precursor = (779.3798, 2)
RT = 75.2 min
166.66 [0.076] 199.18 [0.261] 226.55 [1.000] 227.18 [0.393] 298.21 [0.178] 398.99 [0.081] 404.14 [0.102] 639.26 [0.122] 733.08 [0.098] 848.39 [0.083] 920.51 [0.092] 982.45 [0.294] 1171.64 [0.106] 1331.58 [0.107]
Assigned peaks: b2 at 227.18, y8 at 982.45, a2 at 199.18, b3 at 298.21, y5 at 639.26, y11 at 1331.58
Best match: ILAYDPFVKETDM[+15.9949]
Probability: 0.90
Molecular formula: C71H108N14O23S
Calculated mass: 1556.7432 Da
Precursor mass error: +1.2 ppm
Bond coverage: 4 of 12
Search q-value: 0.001
Source protein: Phosphoglycerate dehydrogenase-like oxidoreductase (Ferpe_0341, H9UAD9)
Position in protein: 165-177
Protein's organism: Fervidobacterium pennivorans
Cleavage: one end was not made by the enzyme
Order not fixed by the main ion series: Y4-D5, P6-V8, K9-M13

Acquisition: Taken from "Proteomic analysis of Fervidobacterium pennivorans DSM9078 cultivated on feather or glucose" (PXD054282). Species of origin: Fervidobacterium pennivorans DSM 9078. Conditions of this sample: strain: DSM 9078; genome: CP003260. Proteins were digested with trypsin. The data come from Orbitrap Exploris 480.